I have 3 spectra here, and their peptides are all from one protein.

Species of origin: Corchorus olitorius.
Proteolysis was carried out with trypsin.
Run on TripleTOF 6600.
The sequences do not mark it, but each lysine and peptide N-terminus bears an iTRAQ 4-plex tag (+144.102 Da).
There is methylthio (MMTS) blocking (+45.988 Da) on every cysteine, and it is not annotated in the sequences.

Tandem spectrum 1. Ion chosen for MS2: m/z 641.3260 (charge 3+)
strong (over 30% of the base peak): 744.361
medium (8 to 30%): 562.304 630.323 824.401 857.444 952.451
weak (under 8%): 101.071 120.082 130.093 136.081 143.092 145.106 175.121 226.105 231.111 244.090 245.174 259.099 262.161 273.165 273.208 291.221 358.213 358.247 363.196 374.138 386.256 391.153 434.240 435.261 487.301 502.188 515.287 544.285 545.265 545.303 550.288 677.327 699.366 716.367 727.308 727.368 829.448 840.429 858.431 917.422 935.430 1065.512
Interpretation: QIEDNLLQFDQATSR, very strong, 99%
Matched peaks: y1 (175.121), y3 (363.196), y4 (434.240), y5 (562.304), y6 (677.327), y7 (824.401), y8 (952.451), y9 (1065.512), b1 (273.165), b2 (386.256), b3 (515.287), b4 (630.323), b5 (744.361), b6 (857.444), y5-H2O (544.285), y5-NH3 (545.265), y8-NH3 (935.430), b6-NH3 (840.429), a1 (245.174), a3 (487.301), a5 (716.367), immonium Q (101.071), immonium F (120.082)

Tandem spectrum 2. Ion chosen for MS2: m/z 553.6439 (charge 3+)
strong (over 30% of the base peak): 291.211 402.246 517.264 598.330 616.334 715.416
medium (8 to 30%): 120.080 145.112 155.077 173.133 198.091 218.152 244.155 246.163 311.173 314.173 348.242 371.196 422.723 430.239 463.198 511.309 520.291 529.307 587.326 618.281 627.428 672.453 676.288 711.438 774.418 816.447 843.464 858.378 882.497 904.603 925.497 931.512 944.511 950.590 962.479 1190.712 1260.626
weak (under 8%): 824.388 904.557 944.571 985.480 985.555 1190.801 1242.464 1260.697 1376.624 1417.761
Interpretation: TPSVSINTVVDLGGR, very strong, 99%
Matched peaks: y4 (402.246), y5 (517.264), y7 (715.416), y8 (816.447), b3 (430.239), b4 (529.307), b5 (616.334), b7 (843.464), b8 (944.511), b4-H2O (511.309), b5-H2O (598.330)

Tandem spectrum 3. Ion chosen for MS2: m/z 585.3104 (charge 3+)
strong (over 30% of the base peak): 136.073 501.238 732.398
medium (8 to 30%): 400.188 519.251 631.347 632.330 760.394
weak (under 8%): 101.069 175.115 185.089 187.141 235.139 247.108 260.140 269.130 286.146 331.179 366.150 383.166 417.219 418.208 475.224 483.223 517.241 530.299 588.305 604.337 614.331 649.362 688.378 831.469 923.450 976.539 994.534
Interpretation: DASTLQYVTTINQR, very strong, 99%
Matched peaks: y3 (417.219), y4 (530.299), y5 (631.347), y6 (732.398), y7 (831.469), y8 (994.534), b1 (260.140), b2 (331.179), b3 (418.208), b4 (519.251), b5 (632.330), b6 (760.394), b7 (923.450), y2-NH3 (286.146), y8-H2O (976.539), b3-H2O (400.188), b4-H2O (501.238), b5-H2O (614.331), a5 (604.337), immonium Q (101.069), immonium Y (136.073)

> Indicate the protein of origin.
Peptidase A1 (COLO4_09120, A0A1R3KD84).

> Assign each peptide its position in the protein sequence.
DASTLQYVTTINQR (38-51), TPSVSINTVVDLGGR (52-66), QIEDNLLQFDQATSR (400-414).

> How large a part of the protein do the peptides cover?
Residues covered: 44; residues in the protein: 437; coverage: 10%.